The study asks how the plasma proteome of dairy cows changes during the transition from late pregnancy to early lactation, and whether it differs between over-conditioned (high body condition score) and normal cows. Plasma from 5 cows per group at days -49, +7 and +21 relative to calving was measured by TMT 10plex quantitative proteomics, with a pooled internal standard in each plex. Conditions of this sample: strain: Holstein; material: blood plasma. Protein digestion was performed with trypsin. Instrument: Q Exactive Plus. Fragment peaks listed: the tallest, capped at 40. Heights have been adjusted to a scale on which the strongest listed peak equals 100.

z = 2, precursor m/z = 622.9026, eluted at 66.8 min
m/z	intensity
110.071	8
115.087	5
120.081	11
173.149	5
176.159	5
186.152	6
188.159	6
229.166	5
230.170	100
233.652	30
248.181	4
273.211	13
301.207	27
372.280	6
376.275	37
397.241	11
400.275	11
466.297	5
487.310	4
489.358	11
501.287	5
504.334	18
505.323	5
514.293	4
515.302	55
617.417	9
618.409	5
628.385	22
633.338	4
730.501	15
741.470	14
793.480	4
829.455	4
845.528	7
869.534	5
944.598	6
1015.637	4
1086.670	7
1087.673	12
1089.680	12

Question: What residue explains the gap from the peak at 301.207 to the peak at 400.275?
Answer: The gap equals 99.068 and corresponds to valine (V), which has a residue mass of 99.068.

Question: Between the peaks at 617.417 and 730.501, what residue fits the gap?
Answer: The separation is 113.084, consistent with leucine or isoleucine (L/I) at residue mass 113.084.

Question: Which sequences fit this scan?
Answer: (+229.16)-AVDLIQK(+229.16) (99%)

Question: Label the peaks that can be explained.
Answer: whole tag 230.170 | a1 273.211 | b1 301.207 | a2 372.280 | y1 376.275 | b2 400.275 | a3 487.310 | y2 504.334 | b3 515.302 | y3 617.417 | b4 628.385 | y4 730.501 | b5 741.470 | y5 845.528 | b6 869.534 | y6 944.598

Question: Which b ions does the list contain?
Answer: b1, b2, b3, b4, b5 and b6.

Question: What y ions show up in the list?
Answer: y1, y2, y3, y4, y5 and y6.

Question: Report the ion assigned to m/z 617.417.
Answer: That's y3 at m/z 617.417, in other words the last 3 residues (IQK), charge 1+.